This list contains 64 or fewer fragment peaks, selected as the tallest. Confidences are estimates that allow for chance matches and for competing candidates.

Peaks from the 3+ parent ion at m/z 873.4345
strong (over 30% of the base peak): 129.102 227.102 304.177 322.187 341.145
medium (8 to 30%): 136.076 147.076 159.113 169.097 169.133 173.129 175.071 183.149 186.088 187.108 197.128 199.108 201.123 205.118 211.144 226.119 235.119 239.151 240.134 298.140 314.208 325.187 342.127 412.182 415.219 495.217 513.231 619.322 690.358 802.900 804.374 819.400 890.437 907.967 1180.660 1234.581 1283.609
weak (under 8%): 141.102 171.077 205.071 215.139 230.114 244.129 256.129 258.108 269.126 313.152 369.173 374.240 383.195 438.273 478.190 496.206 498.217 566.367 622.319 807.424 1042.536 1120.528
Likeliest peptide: ALHPAEAEATENKLEPLPENATSSV (prob. 90%)
Modifications: none
Formula: C112H180N30O42
Error: -2.1 ppm
Explained intensity: 44%
Bond coverage: 10 of 24
Specificity: one end was not made by the enzyme
Fragment annotation: b3 at 322.187, internal PEN at 341.145, b3-H2O at 304.177, y2 at 205.118, internal PENA at 412.182, y8 at 804.374, b17++ at 907.967, b8 at 819.400, b9 at 890.437, y2-H2O at 187.108, b15++ at 802.900, internal PAE at 298.140, b12 at 1234.581, internal PENAT at 513.231, b6 at 619.322, b7 at 690.358, internal PAEAE at 498.217, b11 at 1120.528, internal PLPENA at 622.319

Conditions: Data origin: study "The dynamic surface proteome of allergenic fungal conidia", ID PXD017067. Experimental condition: organism: Alternaria alternata; material: resting conidia. Protease: trypsin. What were the spectra measured on? Q Exactive.